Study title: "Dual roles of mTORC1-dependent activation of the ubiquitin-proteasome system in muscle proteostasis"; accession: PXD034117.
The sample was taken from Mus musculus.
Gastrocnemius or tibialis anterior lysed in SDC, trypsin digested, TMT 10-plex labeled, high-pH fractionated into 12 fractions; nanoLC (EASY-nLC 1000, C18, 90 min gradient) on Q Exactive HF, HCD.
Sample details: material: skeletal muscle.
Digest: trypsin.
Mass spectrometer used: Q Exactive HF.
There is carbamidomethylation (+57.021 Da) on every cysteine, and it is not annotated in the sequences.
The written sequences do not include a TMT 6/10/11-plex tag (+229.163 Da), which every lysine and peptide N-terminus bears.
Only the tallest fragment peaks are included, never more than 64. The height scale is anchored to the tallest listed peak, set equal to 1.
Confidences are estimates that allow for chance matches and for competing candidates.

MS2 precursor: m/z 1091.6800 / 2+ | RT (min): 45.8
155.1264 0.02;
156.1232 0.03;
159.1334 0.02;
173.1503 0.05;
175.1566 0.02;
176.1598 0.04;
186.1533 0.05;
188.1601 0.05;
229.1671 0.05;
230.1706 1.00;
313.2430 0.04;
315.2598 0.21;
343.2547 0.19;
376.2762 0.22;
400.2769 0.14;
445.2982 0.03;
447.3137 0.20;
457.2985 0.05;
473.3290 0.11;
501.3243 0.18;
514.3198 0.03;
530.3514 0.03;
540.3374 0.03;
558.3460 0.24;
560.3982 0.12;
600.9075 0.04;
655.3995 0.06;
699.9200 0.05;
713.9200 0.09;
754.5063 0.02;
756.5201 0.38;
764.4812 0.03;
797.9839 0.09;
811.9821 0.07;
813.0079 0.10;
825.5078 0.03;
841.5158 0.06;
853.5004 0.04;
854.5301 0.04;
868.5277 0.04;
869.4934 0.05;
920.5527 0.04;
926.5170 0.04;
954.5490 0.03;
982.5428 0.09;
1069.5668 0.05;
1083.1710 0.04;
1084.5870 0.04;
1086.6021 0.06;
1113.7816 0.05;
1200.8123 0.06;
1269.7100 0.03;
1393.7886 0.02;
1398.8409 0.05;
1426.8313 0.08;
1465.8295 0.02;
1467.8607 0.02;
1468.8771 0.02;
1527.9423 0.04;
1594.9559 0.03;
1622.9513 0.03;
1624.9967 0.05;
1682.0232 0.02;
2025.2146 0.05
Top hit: IGTGPPTESKPVIAK (confidence 0.99)
Modified residues: only the fixed ones; Elemental formula: C91[13C]12H175N20[15N]3O27; Calculated mass: 2181.3341 Da; Matched intensity: 82%; Bond coverage: 12 of 14; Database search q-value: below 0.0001; Source protein: Titin (Ttn, A2ASS6); Protein positions: 20165-20179; Taxon: Mus musculus; Measured neutral mass: 2181.345 Da; Residues the ladder does not order: P6-T7, P11-V12
Assignments:
376.2762: y1
447.3137: y2
560.3982: y3
756.5201: y5
1113.7816: y6
1200.8123: y7
600.9075: y7++
1527.9423: y10
764.4812: y10++
1624.9967: y11
813.0079: y11++
1682.0232: y12
841.5158: y12++
920.5527: y14++
343.2547: b1
400.2769: b2
501.3243: b3
558.3460: b4
655.3995: b5
853.5004: b7
982.5428: b8
1069.5668: b9
1426.8313: b10
713.9200: b10++
1622.9513: b12
811.9821: b12++
868.5277: b13++
540.3374: b4-H2O
315.2598: a1
473.3290: a3
530.3514: a4
825.5078: a7
954.5490: a8
1398.8409: a10
1594.9559: a12
1083.1710: prec-NH3++
445.2982: int SK
869.4934: int PPTESK
230.1706: cleaved tag